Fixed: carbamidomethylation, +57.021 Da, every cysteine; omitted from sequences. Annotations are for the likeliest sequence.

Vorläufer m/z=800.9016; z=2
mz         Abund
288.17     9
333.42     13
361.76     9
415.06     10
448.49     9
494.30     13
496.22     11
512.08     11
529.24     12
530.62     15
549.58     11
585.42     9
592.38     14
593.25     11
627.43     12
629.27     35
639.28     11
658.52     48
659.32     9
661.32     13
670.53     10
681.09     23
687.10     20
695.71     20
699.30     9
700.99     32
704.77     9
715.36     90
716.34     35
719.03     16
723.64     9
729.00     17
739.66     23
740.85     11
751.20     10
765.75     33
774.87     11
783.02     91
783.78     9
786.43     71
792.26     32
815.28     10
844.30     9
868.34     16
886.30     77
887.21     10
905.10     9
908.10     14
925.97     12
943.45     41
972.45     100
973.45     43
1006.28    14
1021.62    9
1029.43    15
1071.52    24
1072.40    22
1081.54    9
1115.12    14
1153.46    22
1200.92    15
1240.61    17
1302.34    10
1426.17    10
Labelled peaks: 658.52 -> y6; 715.36 -> y7 +G; 786.43 -> y8 +A; 972.45 -> y9 +W; 1071.52 -> y10 +V; 288.17 -> b3 +TGE; 629.27 -> b6 +LEV; 815.28 -> b7 +W; 886.30 -> b8 +A; 943.45 -> b9 +G; 1153.46 -> b11 +PL; 1240.61 -> b12 +S; 868.34 -> b8-H2O; 792.26 -> precursor-H2O++; 716.34 -> y7 isotope; 887.21 -> b8 isotope; 973.45 -> y9 isotope
Suggested sequence: TGELEVWAGPLSGER
Match confidence: confident, 99%
Not ruled out: none
Modifications: none
Formula: C70H109N19O24
Theoretical neutral mass: 1599.7893 Da
Matched intensity: 49%
Cleavages seen: 8 of 14
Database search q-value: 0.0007
Protein: Alpha-galactosidase (KP509_37G042900, A0A8T2Q8D9)
Stretches of unproven order: T1-E3, L4-E5, P10-L11, G13-R15

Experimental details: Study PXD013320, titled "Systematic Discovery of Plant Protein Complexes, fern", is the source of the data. The biological source of the sample is Ceratopteris richardii. The sample: run type: fraction series; material: frond extract; extract: native extract, size exclusion chromatography. The proteins had been digested by trypsin. Spectra from Orbitrap Fusion. Fragment m/z values are accurate only to about 0.5.